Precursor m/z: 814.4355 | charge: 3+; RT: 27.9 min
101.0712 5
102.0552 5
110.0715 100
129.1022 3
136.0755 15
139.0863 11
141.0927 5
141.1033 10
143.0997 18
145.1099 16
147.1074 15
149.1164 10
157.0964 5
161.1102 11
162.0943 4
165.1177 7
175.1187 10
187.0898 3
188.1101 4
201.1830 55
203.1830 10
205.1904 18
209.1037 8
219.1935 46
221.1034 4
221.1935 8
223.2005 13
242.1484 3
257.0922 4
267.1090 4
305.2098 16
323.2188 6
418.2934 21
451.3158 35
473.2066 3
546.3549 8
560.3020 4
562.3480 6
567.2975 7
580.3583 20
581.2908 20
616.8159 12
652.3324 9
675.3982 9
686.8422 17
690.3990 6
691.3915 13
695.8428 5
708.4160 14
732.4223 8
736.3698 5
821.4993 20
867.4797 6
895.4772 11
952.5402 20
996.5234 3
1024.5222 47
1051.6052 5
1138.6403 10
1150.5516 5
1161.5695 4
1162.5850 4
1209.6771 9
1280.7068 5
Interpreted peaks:
101.0712 → imm Q
102.0552 → imm E
110.0715 → imm H
136.0755 → imm Y
209.1037 → int(HA)
242.1484 → int(LQ)
267.1090 → int(EH)
305.2098 → cleaved tag
418.2934 → b1
451.3158 → y1
546.3549 → b2
562.3480 → y2-H2O
580.3583 → y2
581.2908 → b7++
616.8159 → b8++
652.3324 → b9++
675.3982 → b3
686.8422 → b10-H2O++
690.3990 → y3-H2O
691.3915 → y3-NH3
695.8428 → b10++
708.4160 → y3
732.4223 → b4
736.3698 → b11-H2O++
821.4993 → y4
867.4797 → a5
895.4772 → b5
952.5402 → y5
996.5234 → a6
1024.5222 → b6
1051.6052 → y6
1138.6403 → y7
1161.5695 → b7
1209.6771 → y8
1280.7068 → y9
Top hit: [iTRAQ8plex]-LQEGYEHAASVMLQEK[iTRAQ8plex] (secure)
Chemical formula: C93[13C]14H173N27[15N]2O33S
Calculated monoisotopic mass: 2440.2882 Da
Matched intensity: 61%
Backbone bonds with an ion: 15 of 15
Source protein: Microtubule-associated protein 1Aa (A0A3Q1ES06)
Taxon: Acanthochromis polyacanthus
Observed mass: 2440.285 Da

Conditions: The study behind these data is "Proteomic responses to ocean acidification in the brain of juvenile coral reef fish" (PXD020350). The sample was prepared from Acanthochromis polyacanthus. Recorded for this sample: material: whole brain; time: juvenile, 5 weeks old; extract: protein, tryptic peptides, SCX fractionated; mixed channels: control and elevated CO2 (short-term, long-term, inter-generational) for sensitive and tolerant parental phenotypes. Digestion: trypsin. The mass spectrometer was Q Exactive HF.